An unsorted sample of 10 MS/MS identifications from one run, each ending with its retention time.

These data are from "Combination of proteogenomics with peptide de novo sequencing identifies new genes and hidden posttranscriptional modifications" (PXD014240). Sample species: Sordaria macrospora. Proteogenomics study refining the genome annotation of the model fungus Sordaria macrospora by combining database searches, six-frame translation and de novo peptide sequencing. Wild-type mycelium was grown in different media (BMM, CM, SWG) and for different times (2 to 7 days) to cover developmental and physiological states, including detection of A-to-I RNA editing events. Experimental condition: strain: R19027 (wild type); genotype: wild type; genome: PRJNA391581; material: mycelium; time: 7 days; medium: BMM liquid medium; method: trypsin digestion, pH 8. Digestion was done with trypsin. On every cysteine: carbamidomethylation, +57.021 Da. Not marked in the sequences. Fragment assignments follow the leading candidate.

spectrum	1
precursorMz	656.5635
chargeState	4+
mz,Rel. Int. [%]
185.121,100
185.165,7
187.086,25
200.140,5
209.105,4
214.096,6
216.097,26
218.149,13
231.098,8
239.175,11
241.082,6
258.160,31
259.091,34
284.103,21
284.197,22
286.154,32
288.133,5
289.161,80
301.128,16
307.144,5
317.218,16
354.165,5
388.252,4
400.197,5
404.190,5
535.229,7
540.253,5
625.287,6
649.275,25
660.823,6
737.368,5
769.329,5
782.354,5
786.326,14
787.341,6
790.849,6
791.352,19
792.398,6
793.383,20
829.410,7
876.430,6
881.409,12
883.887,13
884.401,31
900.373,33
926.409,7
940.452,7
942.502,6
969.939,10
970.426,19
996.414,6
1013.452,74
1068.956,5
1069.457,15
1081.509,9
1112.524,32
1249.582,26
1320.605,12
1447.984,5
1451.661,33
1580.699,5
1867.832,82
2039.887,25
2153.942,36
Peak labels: 289.161 is y(2) +NR, 404.190 is y(3) +D, 535.229 is y(4) +M, 649.275 is y(5) +N, 786.326 is y(6) +H, 900.373 is y(7) +N, 1013.452 is y(8) +L, 1112.524 is y(9) +V, 1249.582 is y(10) +H, 625.287 is y(10)++, 1320.605 is y(11) +A, 660.823 is y(11)++, 1451.661 is y(12) +M, 1580.699 is y(13) +E, 790.849 is y(13)++, 883.887 is y(14)++ +W, 1867.832 is y(15) +T, 969.939 is y(16)++ +A, 2039.887 is y(17) +T, 2153.942 is y(18) +N, 284.197 is b(3) +AIV, 996.414 is y(8)-NH3, 782.354 is y(13)-NH3++, 1068.956 is y(18)-NH3++, 216.097 is int. NT, 258.160 is int. VW-CO, 286.154 is int. VW, 288.133 is int. TW, 301.128 is int. WN, 400.197 is int. VWN
Potential peptides:
#1 AIVWNTATWEMAHVLNHNMDNR (confidence 99%)
RT (min): 68.4

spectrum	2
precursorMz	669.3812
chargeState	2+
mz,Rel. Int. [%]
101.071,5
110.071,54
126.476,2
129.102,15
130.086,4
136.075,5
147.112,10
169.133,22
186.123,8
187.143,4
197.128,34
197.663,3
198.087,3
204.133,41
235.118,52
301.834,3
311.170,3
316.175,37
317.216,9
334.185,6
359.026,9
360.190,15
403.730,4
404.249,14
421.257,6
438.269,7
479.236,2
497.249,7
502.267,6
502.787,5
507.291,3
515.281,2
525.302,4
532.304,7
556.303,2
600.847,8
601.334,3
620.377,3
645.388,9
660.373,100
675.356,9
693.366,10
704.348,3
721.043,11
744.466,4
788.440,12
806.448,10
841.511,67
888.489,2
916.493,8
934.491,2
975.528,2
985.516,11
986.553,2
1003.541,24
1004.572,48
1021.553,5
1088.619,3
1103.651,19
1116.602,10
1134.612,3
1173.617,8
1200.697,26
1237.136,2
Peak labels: 147.112 is y(1) +K, 204.133 is y(2) +G, 317.216 is y(3) +I, 404.249 is y(4) +S, 532.304 is y(5) +Q, 645.388 is y(6) +L, 744.466 is y(7) +V, 841.511 is y(8) +P, 421.257 is y(8)++, 1004.572 is y(9) +Y, 502.787 is y(9)++, 1103.651 is y(10) +V, 1200.697 is y(11) +P, 600.847 is y(11)++, 235.118 is b(2) +HP, 334.185 is b(3) +V, 497.249 is b(4) +Y, 693.366 is b(6) +PV, 806.448 is b(7) +L, 403.730 is b(7)++, 1021.553 is b(9) +QS, 1134.612 is b(10) +I, 129.102 is y(1)-H2O, 130.086 is y(1)-NH3, 186.123 is y(2)-H2O, 515.281 is y(5)-NH3, 986.553 is y(9)-H2O, 316.175 is b(3)-H2O, 479.236 is b(4)-H2O, 675.356 is b(6)-H2O, 788.440 is b(7)-H2O, 916.493 is b(8)-H2O, 1003.541 is b(9)-H2O, 502.267 is b(9)-H2O++, 1116.602 is b(10)-H2O, 660.373 is prec-H2O++, 169.133 is int. PV-CO, 197.128 is int. PV, 360.190 is int. PVY, 438.269 is int. PVLQ, 525.302 is int. PVLQS, 101.071 is immonium Q, 110.071 is immonium H, 136.075 is immonium Y
Potential peptides:
#1 HPVYPVLQSIGK (confidence 99%)
RT (min): 40.3

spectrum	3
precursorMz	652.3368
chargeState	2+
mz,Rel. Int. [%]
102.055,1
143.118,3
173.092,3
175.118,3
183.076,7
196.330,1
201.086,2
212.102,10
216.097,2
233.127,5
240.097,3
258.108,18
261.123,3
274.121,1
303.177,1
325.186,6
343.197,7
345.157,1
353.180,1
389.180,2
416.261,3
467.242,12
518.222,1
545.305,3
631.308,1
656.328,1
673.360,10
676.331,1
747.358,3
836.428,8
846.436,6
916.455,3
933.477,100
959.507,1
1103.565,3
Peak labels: 175.118 is y(1) +R, 303.177 is y(2) +Q, 416.261 is y(3) +L, 545.305 is y(4) +E, 673.360 is y(5) +Q, 836.428 is y(6) +Y, 933.477 is y(7) +P, 467.242 is y(7)++, 201.086 is b(2) +EA, 258.108 is b(3) +G, 631.308 is b(6) +LPY, 656.328 is y(5)-NH3, 916.455 is y(7)-NH3, 183.076 is b(2)-H2O, 240.097 is b(3)-H2O, 353.180 is b(4)-H2O, 102.055 is a(1), 173.092 is a(2), 233.127 is int. PY-CO, 261.123 is int. PY, 389.180 is int. PYQ, 518.222 is int. PYQE
Potential peptides:
#1 EAGLPYQELQR (confidence 99%)
RT (min): 41.8

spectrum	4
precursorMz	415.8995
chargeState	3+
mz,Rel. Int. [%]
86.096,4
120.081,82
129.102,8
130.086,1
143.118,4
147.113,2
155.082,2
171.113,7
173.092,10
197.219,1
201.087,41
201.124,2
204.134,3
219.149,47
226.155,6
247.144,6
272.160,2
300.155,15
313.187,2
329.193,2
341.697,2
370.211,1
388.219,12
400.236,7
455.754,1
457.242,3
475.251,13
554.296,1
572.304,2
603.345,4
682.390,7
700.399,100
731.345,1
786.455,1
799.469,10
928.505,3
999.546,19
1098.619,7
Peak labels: 147.113 is y(1) +K, 204.134 is y(2) +G, 388.219 is y(4) +PS, 475.251 is y(5) +S, 603.345 is y(6) +K, 700.399 is y(7) +P, 799.469 is y(8) +V, 400.236 is y(8)++, 928.505 is y(9) +E, 999.546 is y(10) +A, 1098.619 is y(11) +V, 247.144 is b(2) +FV, 129.102 is y(1)-H2O, 130.086 is y(1)-NH3, 370.211 is y(4)-H2O, 457.242 is y(5)-H2O, 682.390 is y(7)-H2O, 341.697 is y(7)-H2O++, 455.754 is y(9)-H2O++, 219.149 is a(2), 143.118 is int. VA-CO, 171.113 is int. VA, 173.092 is int. AE-CO, 201.087 is int. AE, 226.155 is int. PK, 300.155 is int. VAE, 313.187 is int. PKS, 554.296 is int. PKSPSG, 120.081 is immonium F
Potential peptides:
#1 FVAEVPKSPSGK (confidence 99%)
RT (min): 21.2

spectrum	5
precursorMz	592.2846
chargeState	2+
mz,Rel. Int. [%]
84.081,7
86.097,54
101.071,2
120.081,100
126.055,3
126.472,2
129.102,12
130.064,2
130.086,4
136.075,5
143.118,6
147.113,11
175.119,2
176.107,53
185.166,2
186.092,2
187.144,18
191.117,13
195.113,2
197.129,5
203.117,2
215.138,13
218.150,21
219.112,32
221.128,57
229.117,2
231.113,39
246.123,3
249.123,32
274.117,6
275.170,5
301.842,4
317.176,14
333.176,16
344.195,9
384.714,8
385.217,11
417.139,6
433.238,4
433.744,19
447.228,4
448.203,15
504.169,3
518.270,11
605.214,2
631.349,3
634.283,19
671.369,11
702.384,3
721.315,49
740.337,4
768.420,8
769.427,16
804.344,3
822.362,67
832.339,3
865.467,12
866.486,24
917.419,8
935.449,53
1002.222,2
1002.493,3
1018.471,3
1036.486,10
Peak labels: 147.113 is y(1) +K, 218.150 is y(2) +A, 333.176 is y(3) +D, 448.203 is y(4) +D, 634.283 is y(5) +W, 721.315 is y(6) +S, 822.362 is y(7) +T, 935.449 is y(8) +L, 1036.486 is y(9) +T, 249.123 is b(2) +FT, 129.102 is y(1)-H2O, 130.086 is y(1)-NH3, 804.344 is y(7)-H2O, 231.113 is b(2)-H2O, 344.195 is b(3)-H2O, 221.128 is a(2), 187.144 is int. TL-CO, 197.129 is int. TL-H2O, 215.138 is int. TL, 246.123 is int. SW-CO, 274.117 is int. SW, 417.139 is int. WDD, 504.169 is int. SWDD, 84.081 is immonium K-NH3, 86.097 is immonium L/I, 120.081 is immonium F
Potential peptides:
#1 FTLTSWDDAK (confidence 99%)
RT (min): 52.6

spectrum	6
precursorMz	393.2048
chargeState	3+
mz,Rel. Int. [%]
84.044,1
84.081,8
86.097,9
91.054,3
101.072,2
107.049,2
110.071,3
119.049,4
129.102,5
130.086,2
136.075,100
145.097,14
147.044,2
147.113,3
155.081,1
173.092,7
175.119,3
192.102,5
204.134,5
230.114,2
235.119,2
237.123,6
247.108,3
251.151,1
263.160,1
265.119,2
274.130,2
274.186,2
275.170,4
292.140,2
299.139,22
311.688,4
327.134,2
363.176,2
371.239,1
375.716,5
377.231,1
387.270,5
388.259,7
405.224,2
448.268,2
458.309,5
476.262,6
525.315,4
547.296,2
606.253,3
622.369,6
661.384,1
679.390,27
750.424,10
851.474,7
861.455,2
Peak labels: 147.113 is y(1) +K, 204.134 is y(2) +G, 275.170 is y(3) +A, 388.259 is y(4) +L, 525.315 is y(5) +H, 263.160 is y(5)++, 622.369 is y(6) +P, 311.688 is y(6)++, 679.390 is y(7) +G, 750.424 is y(8) +A, 375.716 is y(8)++, 851.474 is y(9) +T, 327.134 is b(2) +YY, 129.102 is y(1)-H2O, 130.086 is y(1)-NH3, 299.139 is a(2), 145.097 is int. TA-CO, 155.081 is int. GP, 173.092 is int. TA, 230.114 is int. TAG, 235.119 is int. PH, 237.123 is int. YT-CO, 247.108 is int. YT-H2O, 251.151 is int. HL, 265.119 is int. YT, 292.140 is int. GPH, 363.176 is int. AGPH, 405.224 is int. GPHL, 476.262 is int. PHLAG, 84.081 is immonium K-NH3, 86.097 is immonium L/I, 110.071 is immonium H, 136.075 is immonium Y
Potential peptides:
#1 YYTAGPHLAGK (confidence 99%)
RT (min): 15.6

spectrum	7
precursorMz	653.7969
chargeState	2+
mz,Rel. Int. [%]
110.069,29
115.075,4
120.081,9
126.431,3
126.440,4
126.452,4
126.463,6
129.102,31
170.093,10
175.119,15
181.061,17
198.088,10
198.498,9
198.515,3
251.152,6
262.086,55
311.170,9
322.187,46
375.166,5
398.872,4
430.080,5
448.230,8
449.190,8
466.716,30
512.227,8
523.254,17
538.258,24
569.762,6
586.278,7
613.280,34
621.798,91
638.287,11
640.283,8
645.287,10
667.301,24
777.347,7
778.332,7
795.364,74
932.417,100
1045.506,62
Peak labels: 175.119 is y(1) +R, 322.187 is y(2) +F, 538.258 is y(4) +SE, 667.301 is y(5) +E, 795.364 is y(6) +Q, 932.417 is y(7) +H, 466.716 is y(7)++, 1045.506 is y(8) +L, 523.254 is y(8)++, 262.086 is b(2) +NM[Oxidation], 375.166 is b(3) +L, 512.227 is b(4) +H, 640.283 is b(5) +Q, 777.347 is y(6)-H2O, 778.332 is y(6)-NH3, 198.088 is b(2)-CH4SO, 311.170 is b(3)-CH4SO, 448.230 is b(4)-CH4SO, 621.798 is prec-CH4SO++, 645.287 is prec-NH3++, 251.152 is int. LH, 110.069 is immonium H, 120.081 is immonium F
Potential peptides:
#1 NM[Oxidation]LHQESEFR (confidence 99%)
RT (min): 8.1

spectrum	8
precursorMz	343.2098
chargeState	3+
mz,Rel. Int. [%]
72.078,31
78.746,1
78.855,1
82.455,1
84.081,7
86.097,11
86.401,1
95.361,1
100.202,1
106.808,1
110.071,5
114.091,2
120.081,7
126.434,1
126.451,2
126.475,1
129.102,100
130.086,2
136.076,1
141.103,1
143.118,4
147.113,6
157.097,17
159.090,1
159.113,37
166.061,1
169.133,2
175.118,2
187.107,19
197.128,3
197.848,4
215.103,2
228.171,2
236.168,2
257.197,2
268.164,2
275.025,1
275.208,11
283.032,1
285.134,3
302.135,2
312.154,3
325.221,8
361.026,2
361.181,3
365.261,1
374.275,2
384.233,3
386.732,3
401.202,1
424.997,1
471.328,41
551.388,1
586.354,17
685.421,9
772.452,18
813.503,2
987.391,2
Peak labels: 147.113 is y(1) +K, 275.208 is y(2) +K, 374.275 is y(3) +V, 471.328 is y(4) +P, 236.168 is y(4)++, 586.354 is y(5) +D, 685.421 is y(6) +V, 772.452 is y(7) +S, 386.732 is y(7)++, 157.097 is b(2) +GV, 130.086 is y(1)-NH3, 257.197 is y(2)-H2O, 129.102 is a(2), 228.171 is a(3), 159.113 is int. VS-CO, 169.133 is int. PV-CO, 187.107 is int. VS, 197.128 is int. PV, 215.103 is int. VD, 302.135 is int. SVD, 312.154 is int. VDP, 325.221 is int. PVK, 401.202 is int. VSVD, 84.081 is immonium K-NH3
Potential peptides:
#1 GVVSVDPVKK (confidence 99%)
RT (min): 14.8

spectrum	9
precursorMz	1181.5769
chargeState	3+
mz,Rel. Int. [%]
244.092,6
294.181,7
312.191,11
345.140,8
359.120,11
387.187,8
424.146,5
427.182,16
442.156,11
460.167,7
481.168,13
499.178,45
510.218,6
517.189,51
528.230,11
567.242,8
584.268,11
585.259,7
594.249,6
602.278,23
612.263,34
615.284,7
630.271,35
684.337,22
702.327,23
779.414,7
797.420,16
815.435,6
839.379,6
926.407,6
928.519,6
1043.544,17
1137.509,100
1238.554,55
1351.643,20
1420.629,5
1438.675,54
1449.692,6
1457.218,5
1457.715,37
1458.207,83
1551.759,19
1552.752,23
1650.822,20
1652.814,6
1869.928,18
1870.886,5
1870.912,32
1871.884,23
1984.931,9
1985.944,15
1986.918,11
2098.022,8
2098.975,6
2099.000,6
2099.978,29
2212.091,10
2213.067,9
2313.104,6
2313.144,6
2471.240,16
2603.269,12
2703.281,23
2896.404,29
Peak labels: 615.284 is y(4), 702.327 is y(5) +S, 839.379 is y(6) +H, 926.407 is y(7) +S, 1137.509 is y(9) +PN, 1238.554 is y(10) +T, 1351.643 is y(11) +L, 1438.675 is y(12) +S, 1551.759 is y(13) +L, 1650.822 is y(14) +V, 1870.912 is y(16) +GY, 1985.944 is y(17) +D, 2099.000 is y(18) +L, 2212.091 is y(19) +I, 2313.144 is y(20) +T, 2471.240 is y(22) +SA, 2703.281 is y(24) +TM, 1457.218 is y(26)++ +PL, 359.120 is b(4), 460.167 is b(5) +T, 517.189 is b(6) +G, 630.271 is b(7) +I, 2896.404 is y(26)-NH3, 442.156 is b(5)-H2O, 499.178 is b(6)-H2O, 612.263 is b(7)-H2O, 602.278 is a(7), 244.092 is int. GGE, 294.181 is int. PLT-H2O, 312.191 is int. PLT, 345.140 is int. GGET, 1552.752 is y(13) 13C
Potential peptides:
#1 DGGETGIPLTMSATILDGYVLSLTPNSHSYNYR (confidence 99%)
RT (min): 107.2

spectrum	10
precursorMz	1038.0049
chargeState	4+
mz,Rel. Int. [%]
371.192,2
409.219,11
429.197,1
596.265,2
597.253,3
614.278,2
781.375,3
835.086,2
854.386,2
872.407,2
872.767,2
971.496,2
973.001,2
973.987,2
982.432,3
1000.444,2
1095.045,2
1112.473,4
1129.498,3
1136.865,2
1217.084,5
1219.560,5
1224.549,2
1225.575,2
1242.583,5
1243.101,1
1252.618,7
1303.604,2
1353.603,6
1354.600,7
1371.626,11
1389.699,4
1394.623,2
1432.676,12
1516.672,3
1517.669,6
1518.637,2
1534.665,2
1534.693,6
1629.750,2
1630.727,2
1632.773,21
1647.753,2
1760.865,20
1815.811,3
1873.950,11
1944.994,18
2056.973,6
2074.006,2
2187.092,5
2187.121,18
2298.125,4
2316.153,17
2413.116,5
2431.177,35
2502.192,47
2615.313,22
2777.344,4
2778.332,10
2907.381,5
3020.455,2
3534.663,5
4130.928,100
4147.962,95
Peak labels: 409.219 is y(3) +YAR, 1219.560 is y(10), 1432.676 is y(12) +GR, 781.375 is y(13)++ +E, 1632.773 is y(14) +A, 1760.865 is y(15) +K, 1873.950 is y(16) +L, 1944.994 is y(17) +A, 973.001 is y(17)++, 2074.006 is y(18) +E, 2187.121 is y(19) +I, 2316.153 is y(20) +E, 2431.177 is y(21) +D, 2502.192 is y(22) +A, 2615.313 is y(23) +L, 2778.332 is y(24) +Y, 1389.699 is y(24)++, 2907.381 is y(25) +E, 3020.455 is y(26) +L, 371.192 is b(3) +QLE, 614.278 is b(5) +NE, 1000.444 is b(8) +KEE, 1129.498 is b(9) +E, 1242.583 is b(10) +L, 1371.626 is b(11) +E, 1534.693 is b(12) +Y, 1647.753 is b(13) +L, 2056.973 is y(18)-NH3, 2298.125 is y(20)-H2O, 1243.101 is y(22)-NH3++, 596.265 is b(5)-H2O, 597.253 is b(5)-NH3, 854.386 is b(7)-NH3, 982.432 is b(8)-H2O, 1112.473 is b(9)-NH3, 1225.575 is b(10)-NH3, 1353.603 is b(11)-H2O, 1354.600 is b(11)-NH3, 1516.672 is b(12)-H2O, 1517.669 is b(12)-NH3, 1629.750 is b(13)-H2O, 1630.727 is b(13)-NH3, 1815.811 is b(15)-H2O, 429.197 is int. LADE
Potential peptides:
#1 QLENEKEEELEYLADEIEALKAEGRPQNEINDYAR (confidence 99%)
RT (min): 76.9